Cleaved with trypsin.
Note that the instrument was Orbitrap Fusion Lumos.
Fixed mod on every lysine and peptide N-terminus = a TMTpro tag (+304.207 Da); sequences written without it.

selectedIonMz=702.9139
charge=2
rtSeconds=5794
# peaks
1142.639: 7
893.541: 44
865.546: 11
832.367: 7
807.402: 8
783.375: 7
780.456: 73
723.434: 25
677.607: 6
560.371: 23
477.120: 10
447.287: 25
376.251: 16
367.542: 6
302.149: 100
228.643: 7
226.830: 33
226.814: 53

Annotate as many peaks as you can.
y2+ = 302.149 | b1+ = 376.251 | b2+ = 447.287 | b3+ = 560.371 | b4+ = 723.434 | b5+ = 780.456 | a6+ = 865.546 | b6+ = 893.541

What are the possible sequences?
#1 AALYGIPLPW (99%)

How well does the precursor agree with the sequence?
Calculated m/z 702.9142 implies an error of -0.4 ppm.

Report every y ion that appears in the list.
y2.